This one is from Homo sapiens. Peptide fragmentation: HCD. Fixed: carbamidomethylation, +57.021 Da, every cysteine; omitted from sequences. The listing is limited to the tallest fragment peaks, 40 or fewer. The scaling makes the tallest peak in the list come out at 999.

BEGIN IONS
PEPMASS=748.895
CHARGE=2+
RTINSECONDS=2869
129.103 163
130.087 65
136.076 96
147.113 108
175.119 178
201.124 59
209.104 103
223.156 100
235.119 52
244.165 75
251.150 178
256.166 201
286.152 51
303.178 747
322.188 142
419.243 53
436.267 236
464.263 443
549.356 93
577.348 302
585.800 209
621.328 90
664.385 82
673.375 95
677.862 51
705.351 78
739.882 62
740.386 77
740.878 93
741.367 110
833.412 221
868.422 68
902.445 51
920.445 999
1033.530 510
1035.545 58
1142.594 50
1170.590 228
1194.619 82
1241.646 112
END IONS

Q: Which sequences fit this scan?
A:
- AALAHISGATSVDQR: high, 99%

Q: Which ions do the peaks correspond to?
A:
175.119: y(1)
201.124: int(IS)
209.104: int(AH)
223.156: int(HI-CO)
251.150: int(HI)
256.166: b(3)
286.152: y(2)-NH3
303.178: y(2)
322.188: int(LAH)
436.267: a(5)
464.263: b(5)
549.356: a(6)
577.348: b(6)
585.800: y(11)++
664.385: b(7)
677.862: y(13)++
705.351: y(6)
740.386: precursor-NH3++
833.412: y(8)
920.445: y(9)
1033.530: y(10)
1170.590: y(11)
1194.619: b(13)

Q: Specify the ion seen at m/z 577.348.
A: At m/z 577.348: b(6), corresponding to the first 6 residues (AALAHI), charge 1+.

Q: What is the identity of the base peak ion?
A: The peak at m/z 920.445 belongs to y(9), i.e. the last 9 residues (SGATSVDQR), charge 1+.